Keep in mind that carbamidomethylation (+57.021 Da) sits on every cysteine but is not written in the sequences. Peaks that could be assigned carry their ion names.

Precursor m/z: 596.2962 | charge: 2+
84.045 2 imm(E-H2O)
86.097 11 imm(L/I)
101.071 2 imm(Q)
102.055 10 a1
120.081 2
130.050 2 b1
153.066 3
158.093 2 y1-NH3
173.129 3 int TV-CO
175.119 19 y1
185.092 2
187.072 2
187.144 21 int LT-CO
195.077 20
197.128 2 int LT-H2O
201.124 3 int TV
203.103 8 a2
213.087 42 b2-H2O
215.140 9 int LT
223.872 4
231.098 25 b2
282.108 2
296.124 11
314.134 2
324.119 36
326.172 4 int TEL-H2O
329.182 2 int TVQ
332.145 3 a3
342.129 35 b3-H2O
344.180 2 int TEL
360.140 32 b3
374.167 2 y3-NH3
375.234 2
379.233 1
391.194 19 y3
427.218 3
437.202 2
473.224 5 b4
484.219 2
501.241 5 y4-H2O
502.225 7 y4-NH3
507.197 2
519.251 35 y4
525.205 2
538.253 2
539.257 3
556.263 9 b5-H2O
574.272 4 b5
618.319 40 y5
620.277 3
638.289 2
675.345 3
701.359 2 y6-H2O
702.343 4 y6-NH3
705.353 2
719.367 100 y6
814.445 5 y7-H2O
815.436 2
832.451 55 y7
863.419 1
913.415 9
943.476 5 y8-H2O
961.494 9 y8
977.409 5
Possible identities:
- (ac)-STELTVQSER, 99%
PTMs: acetylation on the N-terminus
Chemical formula: C48H82N14O21
Precursor error: -0.0 ppm
Cleavages seen: 8 of 9
Source protein: Small ribosomal subunit protein uS17A (RPS11A, P0CX47)
Location: 2-11
Taxon: Saccharomyces cerevisiae
Measured neutral mass: 1190.578 Da

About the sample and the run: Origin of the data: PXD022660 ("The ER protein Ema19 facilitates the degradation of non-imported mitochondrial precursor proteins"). Species in the dataset: Chlamydomonas reinhardtii and Saccharomyces cerevisiae. The protease used was trypsin. These spectra were measured on Q Exactive HF. Note that fragments of known charge are reported as if singly charged.